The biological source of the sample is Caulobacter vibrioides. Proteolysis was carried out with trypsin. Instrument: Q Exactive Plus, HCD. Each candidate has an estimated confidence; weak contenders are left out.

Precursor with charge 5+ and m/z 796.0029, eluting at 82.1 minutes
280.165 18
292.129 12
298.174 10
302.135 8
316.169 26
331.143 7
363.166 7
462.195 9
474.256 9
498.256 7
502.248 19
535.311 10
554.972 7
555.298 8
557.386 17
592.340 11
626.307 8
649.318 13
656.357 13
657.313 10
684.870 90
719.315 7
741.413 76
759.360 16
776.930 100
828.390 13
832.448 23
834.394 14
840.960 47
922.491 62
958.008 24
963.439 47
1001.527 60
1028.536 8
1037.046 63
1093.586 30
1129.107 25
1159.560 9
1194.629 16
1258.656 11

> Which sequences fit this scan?
MIAWFGGAEPVTAEGAMALASAYQAIGQNPQATDLIRR (99%)

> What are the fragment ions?
776.930 y14++
684.870 y12++
741.413 y13++
1037.046 y19++
922.491 y16++
1001.527 y18++
963.439 b9
840.960 y15++
1093.586 y20++
316.169 b3
1129.107 y21++
958.008 y17++
832.448 y15-NH3++
502.248 b4
280.165 PVT-H2O internal
557.386 y4
1194.629 y22++
834.394 b8
649.318 b5
656.357 y11++
292.129 YQ internal
1258.656 y24++
298.174 PVT internal
535.311 y9++
474.256 a4
1159.560 b11
1028.536 y19-NH3++
302.135 TAE internal
363.166 AYQ internal
331.143 GAMA internal
498.256 PVTAE internal

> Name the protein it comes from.
Soluble lytic murein transglycosylase SdpA (sdpA, A0A0H3C7P1), residues 141 to 178.

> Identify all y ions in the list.
y4, y9, y11, y12, y13, y14, y15, y16, y17, y18, y19, y20, y21, y22 and y24.

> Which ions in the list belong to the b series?
b3, b4, b5, b8, b9 and b11.

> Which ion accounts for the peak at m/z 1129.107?
The m/z 1129.107 peak is y21++, meaning the last 21 residues (ALASAYQAIGQNPQATDLIRR), charge 2+.